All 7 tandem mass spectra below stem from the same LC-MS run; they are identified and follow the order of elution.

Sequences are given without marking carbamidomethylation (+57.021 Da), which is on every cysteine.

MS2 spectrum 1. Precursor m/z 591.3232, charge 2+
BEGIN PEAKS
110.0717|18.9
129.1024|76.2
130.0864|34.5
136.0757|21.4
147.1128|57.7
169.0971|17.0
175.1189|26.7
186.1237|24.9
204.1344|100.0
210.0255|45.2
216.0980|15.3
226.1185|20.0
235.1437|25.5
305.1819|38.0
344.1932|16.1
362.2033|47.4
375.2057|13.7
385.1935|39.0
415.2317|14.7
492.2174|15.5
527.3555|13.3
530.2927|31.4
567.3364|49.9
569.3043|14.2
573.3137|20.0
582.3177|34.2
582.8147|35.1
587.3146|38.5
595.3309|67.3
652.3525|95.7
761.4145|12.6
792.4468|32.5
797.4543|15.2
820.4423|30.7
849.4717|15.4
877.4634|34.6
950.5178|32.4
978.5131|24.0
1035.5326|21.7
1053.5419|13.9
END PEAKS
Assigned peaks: 147.1128 [y1 +K], 204.1344 [y2 +G], 305.1819 [y3 +T], 362.2033 [y4 +G], 530.2927 [y6 +PA], 587.3146 [y7 +G], 797.4543 [y9 +PL], 385.1935 [b4], 595.3309 [b6 +PL], 652.3525 [b7 +G], 375.2057 [b8^2 +P], 820.4423 [b9 +A], 877.4634 [b10 +G], 978.5131 [b11 +T], 1035.5326 [b12 +G], 129.1024 [y1-18], 130.0864 [y1-17], 186.1237 [y2-18], 344.1932 [y4-18], 415.2317 [y5-18], 569.3043 [y7-18], 567.3364 [a6], 792.4468 [a9], 849.4717 [a10], 950.5178 [a11], 582.3177 [precursor-18^2], 582.8147 [precursor-17^2], 169.0971 [int(PA)], 216.0980 [int(GTG)], 226.1185 [int(GPA)]
Peptide call: RGGNPLGPAGTGK
Certainty: high
Molecular formula: C49H84N18O16 | Order taken from the database: R1-N4, P5-L6

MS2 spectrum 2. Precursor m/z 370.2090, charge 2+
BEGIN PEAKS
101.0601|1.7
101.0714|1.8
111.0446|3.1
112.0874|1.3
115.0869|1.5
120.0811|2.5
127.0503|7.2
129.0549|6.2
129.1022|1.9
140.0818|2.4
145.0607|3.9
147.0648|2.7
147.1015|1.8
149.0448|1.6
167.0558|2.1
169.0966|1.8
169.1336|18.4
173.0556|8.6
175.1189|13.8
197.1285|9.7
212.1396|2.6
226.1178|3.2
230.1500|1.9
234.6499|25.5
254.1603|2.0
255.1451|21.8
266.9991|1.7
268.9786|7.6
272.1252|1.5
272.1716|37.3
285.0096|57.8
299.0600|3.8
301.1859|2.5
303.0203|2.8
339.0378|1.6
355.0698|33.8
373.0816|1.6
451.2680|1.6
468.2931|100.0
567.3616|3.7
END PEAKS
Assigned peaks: 175.1189 [y1 +R], 272.1716 [y2 +P], 468.2931 [y4 +PV], 234.6499 [y4^2], 567.3616 [y5 +V], 173.0556 [b2 +GD], 272.1252 [b3 +V], 254.1603 [y2-18], 255.1451 [y2-17], 451.2680 [y4-17], 145.0607 [a2], 169.1336 [int(VP-28)], 197.1285 [int(VP)], 112.0874 [Imm-R-17]
Peptide call: GDVPVPR
Certainty: fairly high
Molecular formula: C32H54N10O10 | Order taken from the database: G1-D2, P4-V5

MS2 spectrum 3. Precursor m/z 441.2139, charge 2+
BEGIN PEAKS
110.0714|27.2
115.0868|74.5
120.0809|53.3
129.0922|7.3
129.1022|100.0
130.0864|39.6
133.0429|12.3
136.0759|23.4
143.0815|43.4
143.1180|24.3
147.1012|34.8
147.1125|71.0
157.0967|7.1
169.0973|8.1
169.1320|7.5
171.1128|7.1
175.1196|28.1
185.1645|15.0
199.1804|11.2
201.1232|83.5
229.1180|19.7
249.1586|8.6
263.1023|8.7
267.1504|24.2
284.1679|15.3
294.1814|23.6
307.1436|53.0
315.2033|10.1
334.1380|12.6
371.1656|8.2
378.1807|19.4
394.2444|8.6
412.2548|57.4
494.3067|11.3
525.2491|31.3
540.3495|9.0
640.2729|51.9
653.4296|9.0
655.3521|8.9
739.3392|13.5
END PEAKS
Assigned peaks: 147.1125 [y1 +K], 307.1436 [y2 +C], 378.1807 [y3 +A], 525.2491 [y4 +F], 640.2729 [y5 +D], 739.3392 [y6 +V], 143.0815 [b2 +AA], 129.1022 [y1-18], 130.0864 [y1-17], 115.0868 [a2], 143.1180 [int(AV-28)], 171.1128 [int(AV)], 263.1023 [int(DF)], 334.1380 [int(DFA)], 120.0809 [Imm-F], 133.0429 [Imm-C(cam)]
Peptide call: AAVDFACK
Certainty: high
Molecular formula: C38H60N10O12S | Order taken from the database: none

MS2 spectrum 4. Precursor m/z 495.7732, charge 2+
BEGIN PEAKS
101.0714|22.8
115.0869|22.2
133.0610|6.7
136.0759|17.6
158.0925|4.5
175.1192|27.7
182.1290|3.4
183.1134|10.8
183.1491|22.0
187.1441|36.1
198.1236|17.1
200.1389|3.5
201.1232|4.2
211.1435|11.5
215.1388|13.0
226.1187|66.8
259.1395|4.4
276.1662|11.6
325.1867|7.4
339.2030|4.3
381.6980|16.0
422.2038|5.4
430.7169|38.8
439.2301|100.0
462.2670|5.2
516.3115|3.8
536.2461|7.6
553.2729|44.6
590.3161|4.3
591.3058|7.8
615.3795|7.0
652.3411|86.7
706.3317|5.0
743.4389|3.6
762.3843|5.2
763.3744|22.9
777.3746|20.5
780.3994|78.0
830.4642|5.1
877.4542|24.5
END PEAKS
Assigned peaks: 175.1192 [y1 +R], 276.1662 [y2 +T], 439.2301 [y3 +Y], 553.2729 [y4 +N], 652.3411 [y5 +V], 780.3994 [y6 +Q], 877.4542 [y7 +P], 211.1435 [b2 +LP], 339.2030 [b3 +Q], 158.0925 [y1-17], 259.1395 [y2-17], 422.2038 [y3-17], 536.2461 [y4-17], 762.3843 [y6-18], 763.3744 [y6-17], 381.6980 [y6-18^2], 430.7169 [y7-17^2], 183.1491 [a2], 198.1236 [int(PQ-28)], 226.1187 [int(PQ)], 325.1867 [int(PQV)], 101.0714 [Imm-Q], 136.0759 [Imm-Y]
Peptide call: LPQVNYTR
Certainty: high
Molecular formula: C44H71N13O13 | Order taken from the database: none

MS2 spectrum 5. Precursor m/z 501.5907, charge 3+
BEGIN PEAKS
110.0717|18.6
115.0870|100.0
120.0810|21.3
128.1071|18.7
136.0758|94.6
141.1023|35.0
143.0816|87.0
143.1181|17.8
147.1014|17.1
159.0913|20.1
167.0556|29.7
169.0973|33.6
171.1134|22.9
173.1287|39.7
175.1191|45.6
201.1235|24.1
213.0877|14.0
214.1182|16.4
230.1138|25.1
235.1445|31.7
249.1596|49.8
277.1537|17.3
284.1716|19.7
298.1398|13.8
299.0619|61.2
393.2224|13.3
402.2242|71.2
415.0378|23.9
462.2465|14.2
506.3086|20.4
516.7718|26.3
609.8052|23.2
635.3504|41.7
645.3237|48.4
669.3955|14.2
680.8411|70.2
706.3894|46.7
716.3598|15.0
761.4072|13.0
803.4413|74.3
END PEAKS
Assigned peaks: 175.1191 [y1 +R], 462.2465 [y3 +TW], 761.4072 [y5 +WI], 516.7718 [y7^2 +RD], 609.8052 [y9^2 +AD], 645.3237 [y10^2 +A], 680.8411 [y11^2 +A], 716.3598 [y12^2 +A], 143.0816 [b2 +AA], 214.1182 [b3 +A], 115.0870 [a2], 159.0913 [Imm-W]
Peptide call: AAAAADRDWITWR
Certainty: high
Molecular formula: C67H99N21O19 | Order taken from the database: A5-D6, R7-D8, W9-I10, T11-W12

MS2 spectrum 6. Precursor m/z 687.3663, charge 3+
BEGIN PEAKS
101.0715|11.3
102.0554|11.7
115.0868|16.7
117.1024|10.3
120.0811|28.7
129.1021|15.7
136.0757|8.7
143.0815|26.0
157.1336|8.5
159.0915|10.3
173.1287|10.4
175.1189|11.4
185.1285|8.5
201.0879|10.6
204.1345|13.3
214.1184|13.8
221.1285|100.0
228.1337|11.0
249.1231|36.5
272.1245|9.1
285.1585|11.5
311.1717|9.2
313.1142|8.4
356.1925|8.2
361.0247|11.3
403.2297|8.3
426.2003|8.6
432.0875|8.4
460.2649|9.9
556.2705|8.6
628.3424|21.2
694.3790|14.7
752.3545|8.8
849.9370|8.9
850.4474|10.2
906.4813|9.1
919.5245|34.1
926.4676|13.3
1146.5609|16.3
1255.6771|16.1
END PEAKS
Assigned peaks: 204.1345 [y2 +GK], 403.2297 [y4 +AQ], 1255.6771 [y11], 628.3424 [y11^2], 849.9370 [y15^2], 906.4813 [y16^2 +L], 249.1231 [b2 +TF], 129.1021 [y1-18], 221.1285 [a2], 157.1336 [int(LA-28)], 185.1285 [int(LA)], 101.0715 [Imm-Q], 120.0811 [Imm-F], 136.0757 [Imm-Y]
Peptide call: TFLDQSLPVKDHYLAQGK
Certainty: fairly high
Molecular formula: C94H146N24O28 | Order taken from the database: T1-F2, D4-L7, P8-L14, A15-Q16, G17-K18
Likely interfering peptide: AAEAAAAAAAEESGEEITADPKPHVWR (4+, m/z 687.84): 143.0815 [b2], 175.1189 [y1], 272.1245 [b3], 460.2649 [y3], 556.2705 [b7], 694.3790 [y5], 919.5245 [y7]

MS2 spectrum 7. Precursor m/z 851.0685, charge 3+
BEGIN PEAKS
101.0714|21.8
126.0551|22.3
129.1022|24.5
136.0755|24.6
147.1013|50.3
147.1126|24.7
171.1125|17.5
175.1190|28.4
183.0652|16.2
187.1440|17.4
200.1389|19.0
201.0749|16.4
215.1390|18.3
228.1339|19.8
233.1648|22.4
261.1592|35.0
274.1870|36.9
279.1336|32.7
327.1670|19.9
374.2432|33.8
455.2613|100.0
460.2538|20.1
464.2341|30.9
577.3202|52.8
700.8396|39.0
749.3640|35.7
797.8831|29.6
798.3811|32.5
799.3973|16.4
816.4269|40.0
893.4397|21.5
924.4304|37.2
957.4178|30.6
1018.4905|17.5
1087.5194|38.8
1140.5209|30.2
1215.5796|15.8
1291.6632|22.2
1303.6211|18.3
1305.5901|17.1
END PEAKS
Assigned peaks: 147.1126 [y1 +K], 261.1592 [y2 +N], 455.2613 [y4 +PP], 228.1339 [y4^2], 816.4269 [y7 +PTY], 1303.6211 [y12], 700.8396 [y13^2 +P], 749.3640 [y14^2 +P], 797.8831 [y15^2 +P], 171.1125 [b2 +VA], 957.4178 [b11], 129.1022 [y1-18], 799.3973 [y7-17], 460.2538 [int(PPPPA)], 136.0755 [Imm-Y], 798.3811 [y15^2 iso1]
Peptide call: VADGATNDAAAPPPPAMGMPTYPPNK
Certainty: fairly high
Molecular formula: C111H171N29O36S2 | Order taken from the database: V1-A2, D3-A11, P15-M19, P20-Y22

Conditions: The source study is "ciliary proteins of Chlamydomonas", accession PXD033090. The sample material stems from Chlamydomonas reinhardtii. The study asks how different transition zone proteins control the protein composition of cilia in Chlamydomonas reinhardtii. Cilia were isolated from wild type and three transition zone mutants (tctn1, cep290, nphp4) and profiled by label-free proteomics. Cilia isolated by pH shock deciliation and sucrose gradient; RIPA lysis, acetone precipitation, reduction/alkylation, trypsin digestion in SDC; nano-LC C18 (EASY-nLC1200) on Q Exactive HF-X, DDA top 20 HCD; label-free quantification. Recorded for this sample: strain: 21gr (CC-1690, mt+); genotype: wild type; material: cilia. Digestion enzyme: trypsin. Tandem mass spectra were obtained by HCD.